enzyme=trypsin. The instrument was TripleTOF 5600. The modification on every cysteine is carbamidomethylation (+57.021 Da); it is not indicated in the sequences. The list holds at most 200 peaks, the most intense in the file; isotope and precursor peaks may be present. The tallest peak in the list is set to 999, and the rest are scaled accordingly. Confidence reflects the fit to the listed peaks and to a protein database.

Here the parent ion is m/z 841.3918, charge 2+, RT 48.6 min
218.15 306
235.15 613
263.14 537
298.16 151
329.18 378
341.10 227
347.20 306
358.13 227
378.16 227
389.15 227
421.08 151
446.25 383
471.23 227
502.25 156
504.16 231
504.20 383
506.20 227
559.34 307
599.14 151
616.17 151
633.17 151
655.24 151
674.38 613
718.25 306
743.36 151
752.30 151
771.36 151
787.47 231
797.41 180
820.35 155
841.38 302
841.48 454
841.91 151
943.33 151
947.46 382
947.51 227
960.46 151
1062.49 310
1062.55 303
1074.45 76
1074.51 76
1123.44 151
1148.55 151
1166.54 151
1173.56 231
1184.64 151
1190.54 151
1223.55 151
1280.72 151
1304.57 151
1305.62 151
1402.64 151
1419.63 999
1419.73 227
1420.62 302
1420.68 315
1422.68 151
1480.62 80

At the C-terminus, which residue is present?
K, that is, lysine.

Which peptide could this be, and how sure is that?
YVDNQDCIDLVEAK (confidence 0.99)

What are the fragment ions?
218.15 [y2], 235.15 [a2], 263.14 [b2], 329.18 [y3-H2O], 347.20 [y3], 378.16 [b3], 446.25 [y4], 559.34 [y5], 674.38 [y6], 718.25 [b6-NH3], 787.47 [y7], 1123.44 [b9], 1173.56 [y10-NH3], 1402.64 [y12-NH3], 1419.63 [y12]

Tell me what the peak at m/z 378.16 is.
The signal at m/z 378.16 corresponds to b3, namely the first 3 residues (YVD), charge 1+.

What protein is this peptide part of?
Unconventional myosin-VI (GSONMT00009853001, A0A060X6I3), residues 508 to 521 (other genes whose proteins hold it: 24).

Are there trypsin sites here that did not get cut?
No site was missed.